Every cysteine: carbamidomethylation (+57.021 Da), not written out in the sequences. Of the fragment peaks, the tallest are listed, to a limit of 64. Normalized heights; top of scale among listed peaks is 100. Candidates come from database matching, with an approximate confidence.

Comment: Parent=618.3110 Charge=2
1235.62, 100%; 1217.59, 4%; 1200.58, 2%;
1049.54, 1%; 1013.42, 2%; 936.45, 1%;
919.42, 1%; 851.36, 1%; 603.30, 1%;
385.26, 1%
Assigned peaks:
- 385.26: y3
- 936.45: y8
- 1049.54: y9
- 851.36: b7
- 919.42: y8-NH3
- 1235.62: precursor
What it could be: {"WLQGSQELPR + a sodium ion in place of a proton (+21.982 Da) (site open)": "weak"}

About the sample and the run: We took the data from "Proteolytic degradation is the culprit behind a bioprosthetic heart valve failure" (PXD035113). The sample under study is from Homo sapiens. Digestion protease: trypsin. What were the spectra measured on? maXis.